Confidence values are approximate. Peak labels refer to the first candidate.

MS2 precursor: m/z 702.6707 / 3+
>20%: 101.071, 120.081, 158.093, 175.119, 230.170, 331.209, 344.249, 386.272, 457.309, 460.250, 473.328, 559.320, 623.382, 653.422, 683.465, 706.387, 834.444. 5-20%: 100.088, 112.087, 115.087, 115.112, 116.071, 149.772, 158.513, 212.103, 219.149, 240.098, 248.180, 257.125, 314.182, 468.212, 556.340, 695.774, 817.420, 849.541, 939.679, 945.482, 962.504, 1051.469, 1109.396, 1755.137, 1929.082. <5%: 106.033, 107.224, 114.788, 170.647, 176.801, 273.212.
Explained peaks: none
Best hit: unassigned
Neutral mass: 2104.990 Da

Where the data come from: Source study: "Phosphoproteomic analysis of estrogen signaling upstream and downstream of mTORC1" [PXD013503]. Sample origin: Homo sapiens. The sample: strain: MCF-7; material: cells; mixed conditions: estrogen; estrogen plus rapamycin. Measurements were performed with Q Exactive as the instrument.